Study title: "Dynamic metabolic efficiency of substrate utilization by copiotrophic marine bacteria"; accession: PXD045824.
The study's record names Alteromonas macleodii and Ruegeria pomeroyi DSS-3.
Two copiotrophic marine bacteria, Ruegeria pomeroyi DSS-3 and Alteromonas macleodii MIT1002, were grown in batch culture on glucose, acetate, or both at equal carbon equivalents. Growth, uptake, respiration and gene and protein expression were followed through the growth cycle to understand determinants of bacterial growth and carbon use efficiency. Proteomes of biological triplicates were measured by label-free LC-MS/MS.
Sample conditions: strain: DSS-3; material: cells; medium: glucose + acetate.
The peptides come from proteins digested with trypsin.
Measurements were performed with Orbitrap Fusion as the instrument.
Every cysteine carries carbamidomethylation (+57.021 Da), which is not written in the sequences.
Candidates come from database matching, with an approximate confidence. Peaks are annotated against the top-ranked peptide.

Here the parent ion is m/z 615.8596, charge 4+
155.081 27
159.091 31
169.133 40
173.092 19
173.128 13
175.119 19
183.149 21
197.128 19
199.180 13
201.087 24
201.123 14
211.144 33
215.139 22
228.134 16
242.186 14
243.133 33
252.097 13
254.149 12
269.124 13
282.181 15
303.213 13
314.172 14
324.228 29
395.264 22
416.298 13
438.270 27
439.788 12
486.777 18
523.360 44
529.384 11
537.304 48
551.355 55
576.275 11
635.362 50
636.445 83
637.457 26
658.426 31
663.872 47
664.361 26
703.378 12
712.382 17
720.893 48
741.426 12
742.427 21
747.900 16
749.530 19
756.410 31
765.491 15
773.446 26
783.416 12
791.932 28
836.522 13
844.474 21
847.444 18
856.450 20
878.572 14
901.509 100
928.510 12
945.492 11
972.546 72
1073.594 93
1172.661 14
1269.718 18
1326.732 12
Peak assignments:
  303.213 y2 +RK
  416.298 y3 +L
  529.384 y4 +I
  658.426 y5 +E
  773.446 y6 +D
  901.509 y8 +GA
  972.546 y9 +A
  486.777 y9++
  1073.594 y10 +T
  537.304 y10++
  1172.661 y11 +V
  1269.718 y12 +P
  635.362 y12++
  1326.732 y13 +G
  663.872 y13++
  720.893 y14++ +N
  756.410 y15++ +A
  791.932 y16++ +A
  856.450 y17++ +E
  242.186 b2 +IK
  523.360 b5 +APL
  636.445 b6 +I
  749.530 b7 +I
  878.572 b8 +E
  439.788 b8++
  712.382 y14-NH3++
  747.900 y15-NH3++
  783.416 y16-NH3++
  847.444 y17-H2O++
  197.128 b4-NH3++
  155.081 GP internal
  173.092 TA internal
  173.128 VT-CO internal
  183.149 PL-CO internal
  201.087 EA internal
  201.123 VT internal
  211.144 PL internal
  215.139 IE-CO internal
  243.133 IE internal
  254.149 GPV internal
  269.124 NGP internal
  282.181 APL internal
  314.172 IEA internal
  324.228 PLI internal
  395.264 APLI internal
Candidate: IKAPLIIEAANGPVTAGADEILRK (confidence 0.99)
Modified residues: none
Precursor error: -0.8 ppm
Explained intensity: 76%
From protein: Glutamate dehydrogenase (SPO1743, Q5LSM4)
Position in protein: 322-345
Species: Ruegeria pomeroyi
Measured neutral mass: 2459.409 Da